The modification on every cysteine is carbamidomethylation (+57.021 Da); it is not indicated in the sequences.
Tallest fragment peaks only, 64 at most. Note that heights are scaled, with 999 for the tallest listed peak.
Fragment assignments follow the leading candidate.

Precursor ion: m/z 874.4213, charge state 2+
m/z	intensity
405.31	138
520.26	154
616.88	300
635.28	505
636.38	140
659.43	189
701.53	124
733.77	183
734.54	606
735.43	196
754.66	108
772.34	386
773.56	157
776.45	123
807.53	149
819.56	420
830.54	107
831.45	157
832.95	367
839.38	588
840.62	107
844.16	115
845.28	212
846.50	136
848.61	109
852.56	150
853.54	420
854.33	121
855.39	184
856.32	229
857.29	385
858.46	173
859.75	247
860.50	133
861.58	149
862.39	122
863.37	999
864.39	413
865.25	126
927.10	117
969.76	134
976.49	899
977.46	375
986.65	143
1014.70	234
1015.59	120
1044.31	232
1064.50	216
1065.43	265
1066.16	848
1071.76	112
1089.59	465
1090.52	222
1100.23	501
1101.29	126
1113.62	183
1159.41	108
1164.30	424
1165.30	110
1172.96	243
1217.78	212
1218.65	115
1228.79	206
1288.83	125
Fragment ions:
y3 +MVR: 405.31
y4 +D: 520.26
y5 +D: 635.28
y6 +V: 734.54
y7 +E: 863.37
y8 +L: 976.49
y9 +L: 1089.59
y10 +Q: 1217.78
b6: 659.43
b7 +L: 772.34
b10 +LEV: 1113.62
y5 13C: 636.38
y6 13C: 735.43
y7 13C: 864.39
y8 13C: 977.46
y9 13C: 1090.52
y10 13C: 1218.65
Best match: LADCAQLLEVDDMVR
Match confidence: near certain
Not ruled out: -
Elemental formula: C72H122N20O26S2; Calculated monoisotopic mass: 1746.8281 Da; Backbone bonds with an ion: 8 of 14; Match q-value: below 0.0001; From protein: Smoothelin-like protein 1 (Smtnl1, Q99LM3); Protein positions: 414-428; Neutral mass: 1746.828 Da; Order taken from the database: L1-A5, M13-R15

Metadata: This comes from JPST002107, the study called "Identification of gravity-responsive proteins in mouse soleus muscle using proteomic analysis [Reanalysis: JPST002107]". In terms of species, the sample is from Mus musculus. Digestion: trypsin. Mass spectrometer used: LTQ Orbitrap Elite. MS2 resolution: low (0.5 m/z tolerance).